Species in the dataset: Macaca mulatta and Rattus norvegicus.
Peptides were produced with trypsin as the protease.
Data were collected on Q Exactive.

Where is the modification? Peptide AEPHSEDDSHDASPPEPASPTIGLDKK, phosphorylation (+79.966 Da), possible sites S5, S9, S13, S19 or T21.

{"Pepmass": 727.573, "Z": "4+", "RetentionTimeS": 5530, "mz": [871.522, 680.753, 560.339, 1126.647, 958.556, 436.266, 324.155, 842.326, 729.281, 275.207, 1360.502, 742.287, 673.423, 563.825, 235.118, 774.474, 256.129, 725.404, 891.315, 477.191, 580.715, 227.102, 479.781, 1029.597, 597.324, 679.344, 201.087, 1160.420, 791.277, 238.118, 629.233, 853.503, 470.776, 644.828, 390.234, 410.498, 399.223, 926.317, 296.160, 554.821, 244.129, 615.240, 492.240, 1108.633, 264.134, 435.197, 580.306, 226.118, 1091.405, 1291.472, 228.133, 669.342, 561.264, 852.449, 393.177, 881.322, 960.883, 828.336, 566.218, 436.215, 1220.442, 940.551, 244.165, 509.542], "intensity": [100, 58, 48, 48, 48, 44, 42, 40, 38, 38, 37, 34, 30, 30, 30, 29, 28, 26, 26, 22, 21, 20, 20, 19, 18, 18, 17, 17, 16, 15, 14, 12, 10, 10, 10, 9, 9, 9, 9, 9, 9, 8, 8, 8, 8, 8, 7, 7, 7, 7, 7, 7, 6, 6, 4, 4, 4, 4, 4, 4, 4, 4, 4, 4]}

AEPHSEDDSHDAS[+79.9663]PPEPASPTIGLDKK, with S13 as the site. b11 at 1220.442 and b12 at 1291.472 can be explained by S13 but not by S9. The evidence from y11^2 at 563.825, y9 at 958.556 and y11 at 1126.647 fits S13 and not S19. The observation of b8 at 881.322, b11 at 1220.442 and b12 at 1291.472 is consistent with S13 and inconsistent with S5.

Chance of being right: 0.90
Also possible: AEPHSEDDS[+79.9663]HDASPPEPASPTIGLDKK (prob. 0.05)
Peak assignments, taking the likeliest candidate: 201.087 b2, 227.102 internal EP, 235.118 internal PH, 238.118 internal PAS-18, 244.129 internal DK, 256.129 internal PAS, 275.207 y2, 324.155 internal PPE, 390.234 y3, 399.223 internal SPTI, 435.197 b4, 436.266 y8^2, 470.776 y9-18^2, 479.781 y9^2, 492.240 internal PPEPA, 554.821 y11-18^2, 560.339 y5, 563.825 y11^2, 566.218 internal PHSED, 597.324 internal PTIGLD, 673.423 y6, 680.753 b13-98^2, 725.404 y14^2, 729.281 b14-98^2, 774.474 y7, 842.326 b16-98^2, 853.503 y8-18, 871.522 y8, 881.322 b8, 891.315 b16^2, 940.551 y9-18, 958.556 y9, 1029.597 y10, 1108.633 y11-18, 1126.647 y11, 1220.442 b11, 1291.472 b12, 1360.502 b13-98